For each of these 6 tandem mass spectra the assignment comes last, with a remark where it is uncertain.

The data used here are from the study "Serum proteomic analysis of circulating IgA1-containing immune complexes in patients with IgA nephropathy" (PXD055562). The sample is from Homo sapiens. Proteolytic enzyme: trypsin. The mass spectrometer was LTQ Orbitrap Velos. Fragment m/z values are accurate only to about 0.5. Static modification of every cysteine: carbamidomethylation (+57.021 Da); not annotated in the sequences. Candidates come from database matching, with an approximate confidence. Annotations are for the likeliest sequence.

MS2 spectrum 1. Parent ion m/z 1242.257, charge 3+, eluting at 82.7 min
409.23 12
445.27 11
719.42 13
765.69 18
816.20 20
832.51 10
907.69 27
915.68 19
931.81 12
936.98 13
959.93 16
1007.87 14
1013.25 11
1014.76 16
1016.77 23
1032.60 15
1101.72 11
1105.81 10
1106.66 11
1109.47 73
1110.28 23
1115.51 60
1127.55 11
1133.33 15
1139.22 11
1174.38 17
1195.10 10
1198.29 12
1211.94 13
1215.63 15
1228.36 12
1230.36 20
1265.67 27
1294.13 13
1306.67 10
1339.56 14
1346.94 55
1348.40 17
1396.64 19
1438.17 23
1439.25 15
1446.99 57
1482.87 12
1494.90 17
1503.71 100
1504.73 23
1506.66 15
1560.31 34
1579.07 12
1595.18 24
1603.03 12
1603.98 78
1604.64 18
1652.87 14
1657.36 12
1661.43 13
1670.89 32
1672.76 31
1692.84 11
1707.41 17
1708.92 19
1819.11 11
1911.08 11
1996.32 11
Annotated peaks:
907.69	y8
1105.81	y10
1265.67	y11
765.69	y13^2+
816.20	y14^2+
959.93	y17^2+
1016.77	y18^2+
1174.38	y20^2+
1346.94	y23^2+
1396.64	y24^2+
931.81	y24^3+
1446.99	y25^2+
1503.71	y26^2+
1560.31	y27^2+
1603.98	y28^2+
1672.76	y29^2+
1115.51	y29^3+
1139.22	y30^3+
719.42	b6
832.51	b7
1032.60	b9
1506.66	b13
1692.84	b14
1438.17	y25-18^2+
1494.90	y26-18^2+
1661.43	b29-18^2+
Assignment: YFAHSILTVSEEEWN[+0.9840]TGETYTCVVAHEALPNR
Estimated confidence: weak, 45%
Other candidates: YFAHSILTVSEEEWNTGETYTCVVAHEALPN[+0.9840]R [very weak, 20%]; YFAHSILTVSEEEWNTGETYTCVVAHEALPNR via the M+1 peak [very weak, 5%]

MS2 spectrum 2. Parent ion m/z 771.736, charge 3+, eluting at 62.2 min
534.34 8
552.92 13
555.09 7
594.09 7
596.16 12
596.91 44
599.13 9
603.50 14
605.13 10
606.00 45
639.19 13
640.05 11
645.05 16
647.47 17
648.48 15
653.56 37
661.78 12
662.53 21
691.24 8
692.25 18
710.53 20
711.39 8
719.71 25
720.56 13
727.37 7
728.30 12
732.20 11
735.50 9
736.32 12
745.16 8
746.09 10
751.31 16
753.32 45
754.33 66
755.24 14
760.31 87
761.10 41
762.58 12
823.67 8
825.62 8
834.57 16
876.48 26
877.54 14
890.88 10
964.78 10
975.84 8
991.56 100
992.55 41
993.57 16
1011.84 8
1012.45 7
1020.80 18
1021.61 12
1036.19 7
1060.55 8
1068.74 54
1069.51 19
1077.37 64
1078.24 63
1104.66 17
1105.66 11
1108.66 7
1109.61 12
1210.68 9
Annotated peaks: nothing assigned
Assignment: unidentified

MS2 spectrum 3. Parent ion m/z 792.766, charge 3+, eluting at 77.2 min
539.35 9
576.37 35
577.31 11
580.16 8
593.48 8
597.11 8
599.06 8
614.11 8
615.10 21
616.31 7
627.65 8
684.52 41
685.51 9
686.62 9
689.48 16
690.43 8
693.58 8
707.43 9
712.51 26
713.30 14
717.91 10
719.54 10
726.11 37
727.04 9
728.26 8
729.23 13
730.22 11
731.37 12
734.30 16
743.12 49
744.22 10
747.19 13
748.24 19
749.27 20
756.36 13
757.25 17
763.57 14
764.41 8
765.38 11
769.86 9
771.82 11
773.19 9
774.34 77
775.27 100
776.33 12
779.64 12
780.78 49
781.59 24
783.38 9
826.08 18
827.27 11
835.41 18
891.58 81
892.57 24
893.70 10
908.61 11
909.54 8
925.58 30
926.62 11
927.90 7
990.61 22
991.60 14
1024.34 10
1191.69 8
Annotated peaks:
576.37	y5
689.48	y6
891.58	y8
990.61	y9
726.11	y13^2+
1024.34	y18^2+
925.58	b8
593.48	b10^2+
693.58	b12^2+
743.12	b13^2+
539.35	b5-17
684.52	b6 or b12-18^2+
577.31	y5 M+1
690.43	y6 M+1
892.57	y8 M+1
926.62	b8 M+1
991.60	y9 M+1
Assignment: QTVNLQLQPYSLVTTLNSDLK via the M+1 peak
Estimated confidence: moderate, 70%

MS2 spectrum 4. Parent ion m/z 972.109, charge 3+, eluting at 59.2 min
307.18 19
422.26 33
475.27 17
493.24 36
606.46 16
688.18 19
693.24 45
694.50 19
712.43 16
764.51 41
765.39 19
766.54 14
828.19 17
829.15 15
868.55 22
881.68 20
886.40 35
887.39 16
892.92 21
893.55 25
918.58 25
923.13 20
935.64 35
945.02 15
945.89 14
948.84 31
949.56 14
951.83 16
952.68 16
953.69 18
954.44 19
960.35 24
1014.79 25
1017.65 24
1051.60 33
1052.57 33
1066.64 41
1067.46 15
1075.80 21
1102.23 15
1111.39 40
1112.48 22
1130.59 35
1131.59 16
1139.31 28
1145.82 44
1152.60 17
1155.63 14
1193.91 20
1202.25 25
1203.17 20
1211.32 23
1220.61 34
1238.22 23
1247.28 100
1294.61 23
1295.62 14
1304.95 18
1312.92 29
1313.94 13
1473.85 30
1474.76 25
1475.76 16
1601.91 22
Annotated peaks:
307.18	y2
422.26	y3
493.24	y4
606.46	y5
764.51	y7
893.55	y8
1051.60	y10
1152.60	y11
892.92	y16^2+
949.56	y17^2+
1220.61	y23^2+
475.27	b5
1017.65	b11
1130.59	b12
688.18	b14^2+
1473.85	b15
1247.28	b25^2+
1294.61	y12-18
868.55	b10-18
1238.22	b25-18^2+
1111.39	b22^2+ or y20-18^2+
765.39	y7 M+1
1131.59	b12 M+1
1474.76	b15 M+1
Assignment: AAFGQGSGPIMLDEVQ[+0.9840]CTGTEASLADCK
Estimated confidence: weak, 50%
Other candidates: AAFGQGSGPIMLDEVQCTGTEASLADCK via the M+1 peak [weak, 40%]
Taxon: Homo sapiens

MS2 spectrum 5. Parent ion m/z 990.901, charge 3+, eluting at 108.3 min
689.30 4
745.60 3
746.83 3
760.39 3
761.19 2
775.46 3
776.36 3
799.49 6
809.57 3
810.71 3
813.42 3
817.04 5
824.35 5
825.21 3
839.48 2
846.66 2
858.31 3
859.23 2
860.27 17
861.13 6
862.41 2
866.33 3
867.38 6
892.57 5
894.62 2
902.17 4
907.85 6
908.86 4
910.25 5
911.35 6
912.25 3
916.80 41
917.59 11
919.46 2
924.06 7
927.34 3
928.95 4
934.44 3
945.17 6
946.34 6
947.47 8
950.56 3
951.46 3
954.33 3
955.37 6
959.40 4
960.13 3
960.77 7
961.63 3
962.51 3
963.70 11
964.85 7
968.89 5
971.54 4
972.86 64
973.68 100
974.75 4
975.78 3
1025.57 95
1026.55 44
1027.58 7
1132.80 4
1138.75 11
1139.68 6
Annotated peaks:
799.49	y7
1025.57	y9
1138.75	y10
745.60	b7
860.27	b16^2+
916.80	b17^2+
972.86	b18^2+
1026.55	y9 M+1
1139.68	y10 M+1
Assignment: VHANPLLIDVVTYLVALIPEPSAQQLR via the M+1 peak
Estimated confidence: weak, 45%

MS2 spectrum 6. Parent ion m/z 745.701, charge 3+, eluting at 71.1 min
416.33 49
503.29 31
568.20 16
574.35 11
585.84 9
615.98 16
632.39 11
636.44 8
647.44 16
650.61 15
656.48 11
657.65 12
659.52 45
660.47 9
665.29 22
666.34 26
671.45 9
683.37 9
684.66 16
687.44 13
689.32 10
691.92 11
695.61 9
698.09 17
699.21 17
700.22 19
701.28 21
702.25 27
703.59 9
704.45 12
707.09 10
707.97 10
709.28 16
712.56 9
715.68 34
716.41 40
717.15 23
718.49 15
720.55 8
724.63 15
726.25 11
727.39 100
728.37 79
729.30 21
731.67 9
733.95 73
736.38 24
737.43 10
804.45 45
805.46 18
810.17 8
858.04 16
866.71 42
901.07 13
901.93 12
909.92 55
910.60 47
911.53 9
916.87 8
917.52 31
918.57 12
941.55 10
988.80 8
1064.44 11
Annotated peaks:
416.33	y4
503.29	y5
574.35	y6
689.32	y7
804.45	y8
917.52	y9
647.44	y12^2+
810.17	y15^2+
941.55	b8
585.84	b10^2+
659.52	b11^2+
866.71	b15^2+
909.92	b16^2+
687.44	a6
805.46	y8 M+1
918.57	y9 M+1
Assignment: DKDQEVLLQTFLDDASPGDK via the M+1 peak
Estimated confidence: strong, 85%
Taxon: Homo sapiens